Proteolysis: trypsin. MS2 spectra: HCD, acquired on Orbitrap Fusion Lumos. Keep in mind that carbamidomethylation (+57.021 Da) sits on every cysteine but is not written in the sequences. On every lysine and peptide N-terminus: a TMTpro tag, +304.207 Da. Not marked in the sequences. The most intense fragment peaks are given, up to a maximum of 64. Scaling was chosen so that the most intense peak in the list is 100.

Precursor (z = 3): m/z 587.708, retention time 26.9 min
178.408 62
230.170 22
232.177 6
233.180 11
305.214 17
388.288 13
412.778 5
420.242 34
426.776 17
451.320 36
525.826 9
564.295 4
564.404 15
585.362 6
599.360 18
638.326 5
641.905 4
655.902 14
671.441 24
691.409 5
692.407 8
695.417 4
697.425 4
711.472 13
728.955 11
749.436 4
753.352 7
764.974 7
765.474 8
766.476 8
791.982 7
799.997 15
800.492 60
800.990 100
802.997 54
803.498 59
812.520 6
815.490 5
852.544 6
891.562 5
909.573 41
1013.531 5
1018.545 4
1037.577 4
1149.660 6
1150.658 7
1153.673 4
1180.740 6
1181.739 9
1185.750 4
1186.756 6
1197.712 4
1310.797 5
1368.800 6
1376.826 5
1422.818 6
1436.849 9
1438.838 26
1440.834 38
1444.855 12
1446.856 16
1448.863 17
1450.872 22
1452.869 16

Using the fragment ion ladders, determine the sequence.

The precursor at m/z 587.708, charge 3+, has a neutral mass of 1760.102 Da.

Take water plus a proton (19.018) as the start and read the y series from the C-terminus:
y1 451.320: +432.302 = K(+304.21)
y2 564.404: +113.084 = L/I
y3 711.472: +147.068 = F
y4 812.520: +101.048 = T
y5 909.573: +97.053 = P
Final y -> MH+: 851.54 = possibly D + K(+304.21), after taking off the terminal +304.21 (order not shown)

For the b series, read from the N-terminus and start from a proton (1.007):
b1 420.242: +419.235 = D with the terminal +304.21
b2 852.544: +432.302 = K(+304.21)
b? 1197.712: +345.168 = a gap (residues unknown)
b? 1310.797: +113.085 = L/I
MH+ less water exceeds the last b ion by 432.30, corresponding to K(+304.21)

So the match is DKPTFIK, and its mass works out to 1760.102 Da. The steps do not tell L from I, so the letters chosen there are not shown by the ladders.

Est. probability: 0.99
Fragment ions: 305.214 -> intact tag, 420.242 -> b1, 426.776 -> b2++, 451.320 -> y1, 525.826 -> b4++, 564.404 -> y2, 599.360 -> b5++, 655.902 -> b6++, 671.441 -> y6++, 711.472 -> y3, 812.520 -> y4, 852.544 -> b2, 891.562 -> y5-H2O, 909.573 -> y5, 1197.712 -> b5, 1310.797 -> b6